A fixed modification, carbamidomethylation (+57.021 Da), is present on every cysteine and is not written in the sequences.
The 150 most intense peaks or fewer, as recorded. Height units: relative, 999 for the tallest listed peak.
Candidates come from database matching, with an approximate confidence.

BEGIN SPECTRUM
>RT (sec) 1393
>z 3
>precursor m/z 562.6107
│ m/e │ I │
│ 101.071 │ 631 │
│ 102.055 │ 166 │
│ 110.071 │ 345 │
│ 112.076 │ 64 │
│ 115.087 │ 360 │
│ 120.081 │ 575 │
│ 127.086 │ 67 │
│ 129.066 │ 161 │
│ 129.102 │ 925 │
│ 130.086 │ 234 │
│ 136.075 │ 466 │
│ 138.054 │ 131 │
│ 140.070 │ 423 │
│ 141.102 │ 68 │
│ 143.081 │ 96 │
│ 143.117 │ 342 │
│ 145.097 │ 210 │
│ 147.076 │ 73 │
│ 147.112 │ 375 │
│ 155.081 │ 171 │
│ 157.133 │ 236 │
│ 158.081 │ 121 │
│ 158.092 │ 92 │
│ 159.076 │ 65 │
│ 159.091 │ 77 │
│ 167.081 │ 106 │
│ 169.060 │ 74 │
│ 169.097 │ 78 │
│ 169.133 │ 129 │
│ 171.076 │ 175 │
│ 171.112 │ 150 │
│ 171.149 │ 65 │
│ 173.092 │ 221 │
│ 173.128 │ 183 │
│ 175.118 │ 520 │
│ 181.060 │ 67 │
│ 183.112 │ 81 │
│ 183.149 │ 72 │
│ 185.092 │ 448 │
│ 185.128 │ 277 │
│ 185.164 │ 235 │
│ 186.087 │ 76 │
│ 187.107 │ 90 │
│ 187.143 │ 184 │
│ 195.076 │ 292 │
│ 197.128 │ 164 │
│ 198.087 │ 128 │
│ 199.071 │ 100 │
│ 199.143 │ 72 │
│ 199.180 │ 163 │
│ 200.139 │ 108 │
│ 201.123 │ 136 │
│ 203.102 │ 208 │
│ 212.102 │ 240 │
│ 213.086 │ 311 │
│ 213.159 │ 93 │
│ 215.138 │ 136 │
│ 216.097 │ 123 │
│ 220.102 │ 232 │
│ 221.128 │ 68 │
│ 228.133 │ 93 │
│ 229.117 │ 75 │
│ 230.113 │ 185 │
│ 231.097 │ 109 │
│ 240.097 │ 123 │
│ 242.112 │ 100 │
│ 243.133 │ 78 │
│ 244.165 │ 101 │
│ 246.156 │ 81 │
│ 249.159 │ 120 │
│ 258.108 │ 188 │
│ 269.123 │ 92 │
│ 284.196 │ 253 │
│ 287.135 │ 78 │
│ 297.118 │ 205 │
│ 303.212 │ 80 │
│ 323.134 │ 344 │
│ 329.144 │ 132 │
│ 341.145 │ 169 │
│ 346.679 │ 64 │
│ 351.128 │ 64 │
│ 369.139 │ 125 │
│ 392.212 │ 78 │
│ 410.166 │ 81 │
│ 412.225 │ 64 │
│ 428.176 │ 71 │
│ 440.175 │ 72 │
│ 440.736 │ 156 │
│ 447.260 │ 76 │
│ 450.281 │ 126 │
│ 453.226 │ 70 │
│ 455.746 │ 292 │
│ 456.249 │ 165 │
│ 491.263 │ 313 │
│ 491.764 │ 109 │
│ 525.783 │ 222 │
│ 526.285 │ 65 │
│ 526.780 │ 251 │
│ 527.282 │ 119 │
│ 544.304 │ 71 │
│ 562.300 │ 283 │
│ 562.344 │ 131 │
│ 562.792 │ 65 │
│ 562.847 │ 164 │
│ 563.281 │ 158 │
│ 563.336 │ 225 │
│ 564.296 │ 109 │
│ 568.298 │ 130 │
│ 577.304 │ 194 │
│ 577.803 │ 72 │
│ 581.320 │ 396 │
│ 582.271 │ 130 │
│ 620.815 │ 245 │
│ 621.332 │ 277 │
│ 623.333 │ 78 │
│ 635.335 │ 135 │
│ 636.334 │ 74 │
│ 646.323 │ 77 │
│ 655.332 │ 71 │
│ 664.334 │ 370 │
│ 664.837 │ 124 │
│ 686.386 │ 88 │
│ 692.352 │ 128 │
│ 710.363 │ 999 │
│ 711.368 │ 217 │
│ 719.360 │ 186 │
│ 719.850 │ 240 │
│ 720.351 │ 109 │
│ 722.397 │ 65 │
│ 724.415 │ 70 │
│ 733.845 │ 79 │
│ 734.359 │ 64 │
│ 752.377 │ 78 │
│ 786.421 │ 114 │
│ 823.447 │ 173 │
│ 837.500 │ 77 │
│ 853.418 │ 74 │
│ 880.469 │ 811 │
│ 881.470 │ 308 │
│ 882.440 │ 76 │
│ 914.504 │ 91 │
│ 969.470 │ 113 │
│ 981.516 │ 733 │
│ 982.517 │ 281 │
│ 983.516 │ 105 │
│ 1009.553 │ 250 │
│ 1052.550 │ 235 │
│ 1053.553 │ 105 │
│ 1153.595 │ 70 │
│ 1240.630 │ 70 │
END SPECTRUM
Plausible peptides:
  DTQTSTATGIEMFRK (99%)
Modifications: none; Calculated mass: 1684.8090 Da; Explained intensity: 38%; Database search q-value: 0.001; Measured neutral mass: 1684.810 Da; Stretches of unproven order: D1-T4
Labelled peaks:
Q immonium	101.071
E immonium	102.055
F immonium	120.081
y1-H2O	129.102
y1-NH3	130.086
y1	147.112
b2-H2O	199.071
internal ATG-H2O	212.102
internal ATG	230.113
y2	303.212
y5-H2O²⁺	346.679
y6²⁺	412.225
b4-H2O	428.176
y7²⁺	440.736
y3	450.281
y8²⁺	491.263
y8²⁺ iso1	491.764
y9²⁺	526.780
y9²⁺ iso1	527.282
y4-NH3	564.296
y10-H2O²⁺	568.298
y10²⁺	577.304
y10²⁺ iso1	577.803
y4	581.320
y11²⁺	620.815
y5-H2O	692.352
y5	710.363
y5 iso1	711.368
y6	823.447
y7	880.469
y7 iso1	881.470
y8	981.516
y8 iso1	982.517
y8 iso2	983.516
y9	1052.550
y9 iso1	1053.553
y10	1153.595
y11	1240.630

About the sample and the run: Sample details: organism: Homo sapiens; material: ancient dental calculus; protein fraction: insoluble (GuHCl). Protease used: trypsin.